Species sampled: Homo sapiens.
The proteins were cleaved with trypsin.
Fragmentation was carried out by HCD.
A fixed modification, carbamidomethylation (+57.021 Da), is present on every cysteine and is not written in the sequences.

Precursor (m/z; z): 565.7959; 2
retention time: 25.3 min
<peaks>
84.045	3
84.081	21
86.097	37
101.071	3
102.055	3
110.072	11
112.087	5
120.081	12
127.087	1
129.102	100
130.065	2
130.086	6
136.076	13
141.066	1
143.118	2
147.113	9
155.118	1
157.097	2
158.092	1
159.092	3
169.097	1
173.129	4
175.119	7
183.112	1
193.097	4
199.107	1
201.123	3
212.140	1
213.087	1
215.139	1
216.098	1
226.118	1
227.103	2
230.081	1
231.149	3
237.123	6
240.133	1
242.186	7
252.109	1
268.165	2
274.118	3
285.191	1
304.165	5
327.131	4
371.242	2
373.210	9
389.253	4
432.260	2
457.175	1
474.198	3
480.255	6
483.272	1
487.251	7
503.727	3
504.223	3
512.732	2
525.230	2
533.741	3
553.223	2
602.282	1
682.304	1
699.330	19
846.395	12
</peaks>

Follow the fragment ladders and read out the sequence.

The precursor's neutral mass is 1129.577 Da, given m/z 565.7959 and charge 2+.

Series: y; read from: C-terminus; start: water plus a proton (19.018):
y1 147.113: +128.095 = K
y3 373.210: +226.097 = a gap consistent with E + P
y4 487.251: +114.041 = N
y5 602.282: +115.031 = D
y6 699.330: +97.048 = P
y7 846.395: +147.065 = F
Between the last y ion and the whole peptide (MH+): 284.19 = a gap consistent with K + R

b series | from N-terminus | start H+ (1.007):
b(n) 157.097: +156.090 = a gap consistent with R, or G + V
b(n) 285.191: +128.094 = K
b(n) 432.260: +147.069 = F

Partial sequence: <156.090>KFPDN<226.097>K.

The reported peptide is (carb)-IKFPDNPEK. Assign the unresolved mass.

156.090 Da is (carb)-I, whose residues add up to 156.090.
226.097 Da is PE, whose residues add up to 226.095.
Whole peptide: calculated 1129.577 Da, measured 1129.577.

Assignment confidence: 0.99
Fragment assignments:
m/z 84.045: imm(E-H2O)
m/z 84.081: imm(K-NH3)
m/z 86.097: imm(L/I)
m/z 102.055: imm(E)
m/z 120.081: imm(F)
m/z 129.102: a1
m/z 130.086: y1-NH3
m/z 147.113: y1
m/z 157.097: b1
m/z 199.107: internal PE-CO
m/z 213.087: internal PD
m/z 227.103: internal PE
m/z 268.165: b2-NH3
m/z 285.191: b2
m/z 327.131: internal PDN
m/z 373.210: y3
m/z 432.260: b3
m/z 474.198: internal FPDN
m/z 487.251: y4
m/z 553.223: internal PDNPE
m/z 602.282: y5
m/z 682.304: y6-NH3
m/z 699.330: y6
m/z 846.395: y7